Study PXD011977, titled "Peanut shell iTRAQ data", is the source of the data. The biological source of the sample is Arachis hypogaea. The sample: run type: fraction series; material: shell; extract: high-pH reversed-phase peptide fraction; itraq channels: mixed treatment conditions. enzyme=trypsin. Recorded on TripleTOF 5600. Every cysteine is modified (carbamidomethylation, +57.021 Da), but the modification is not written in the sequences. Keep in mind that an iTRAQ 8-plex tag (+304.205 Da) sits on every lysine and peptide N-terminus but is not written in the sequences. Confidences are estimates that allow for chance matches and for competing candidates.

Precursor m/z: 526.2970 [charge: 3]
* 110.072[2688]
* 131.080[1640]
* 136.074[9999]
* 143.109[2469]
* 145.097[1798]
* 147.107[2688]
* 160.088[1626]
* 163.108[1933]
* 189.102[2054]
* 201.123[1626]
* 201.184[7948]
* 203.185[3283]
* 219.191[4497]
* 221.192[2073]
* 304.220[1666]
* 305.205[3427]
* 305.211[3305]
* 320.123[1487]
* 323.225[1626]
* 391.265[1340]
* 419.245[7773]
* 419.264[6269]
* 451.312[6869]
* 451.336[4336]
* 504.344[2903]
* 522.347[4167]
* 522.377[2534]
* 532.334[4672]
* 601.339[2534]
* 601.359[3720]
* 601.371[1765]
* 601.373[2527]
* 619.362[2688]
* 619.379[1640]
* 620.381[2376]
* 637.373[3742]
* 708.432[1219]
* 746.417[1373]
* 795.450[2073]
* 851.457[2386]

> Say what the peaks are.
451.312 = y1 +K | 522.347 = y2 +A | 637.373 = y3 +D | 795.450 = y5 +SA | 419.245 = b1 +N | 532.334 = b2 +I | 619.379 = b3 +S | 619.362 = y3-H2O | 601.359 = b3-H2O | 851.457 = b5-H2O | 391.265 = a1 | 504.344 = a2 | 136.074 = imm Y | 305.211 = tag ion

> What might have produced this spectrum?
NISYSADAK
Assignment confidence: near certain, 99%

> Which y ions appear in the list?
y1, y2, y3 and y5.

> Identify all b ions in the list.
b1, b2 and b3.

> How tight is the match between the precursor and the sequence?
Error -1.7 ppm vs. calculated m/z 526.2979.